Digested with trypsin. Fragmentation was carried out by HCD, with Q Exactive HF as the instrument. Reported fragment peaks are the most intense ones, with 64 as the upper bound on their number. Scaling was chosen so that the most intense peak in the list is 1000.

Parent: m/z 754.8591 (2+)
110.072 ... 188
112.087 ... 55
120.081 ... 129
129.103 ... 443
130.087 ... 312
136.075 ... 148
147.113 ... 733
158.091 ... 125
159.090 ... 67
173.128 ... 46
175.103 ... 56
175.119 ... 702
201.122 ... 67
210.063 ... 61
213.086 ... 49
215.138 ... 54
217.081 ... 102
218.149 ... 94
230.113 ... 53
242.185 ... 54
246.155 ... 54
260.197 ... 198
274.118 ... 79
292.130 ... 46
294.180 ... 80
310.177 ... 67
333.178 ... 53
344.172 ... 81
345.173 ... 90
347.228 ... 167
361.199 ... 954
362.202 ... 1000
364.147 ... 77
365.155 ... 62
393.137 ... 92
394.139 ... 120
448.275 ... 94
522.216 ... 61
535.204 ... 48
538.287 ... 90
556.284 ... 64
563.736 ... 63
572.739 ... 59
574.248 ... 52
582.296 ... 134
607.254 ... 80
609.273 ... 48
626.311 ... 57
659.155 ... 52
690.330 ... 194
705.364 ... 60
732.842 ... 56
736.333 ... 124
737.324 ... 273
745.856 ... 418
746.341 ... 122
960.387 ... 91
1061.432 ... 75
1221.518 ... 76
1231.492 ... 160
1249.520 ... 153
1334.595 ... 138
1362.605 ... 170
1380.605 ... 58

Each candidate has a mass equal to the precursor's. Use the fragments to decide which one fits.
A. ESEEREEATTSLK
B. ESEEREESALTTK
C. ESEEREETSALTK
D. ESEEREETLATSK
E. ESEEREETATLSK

A

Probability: 0.99
Marked peaks: 112.087 (Imm-R-NH3); 129.103 (y1-H2O); 130.087 (y1-NH3); 147.113 (y1); 217.081 (b2); 242.185 (y2-H2O); 260.197 (y2); 347.228 (y3); 448.275 (y4); 522.216 (b9-H2O(2+)); 572.739 (b10-H2O(2+)); 582.296 (y10(2+)); 690.330 (y12(2+)); 745.856 (precursor-H2O(2+)); 746.341 (precursor-NH3(2+)); 960.387 (b8); 1061.432 (b9); 1221.518 (a11); 1231.492 (b11-H2O); 1249.520 (b11); 1334.595 (a12); 1362.605 (b12)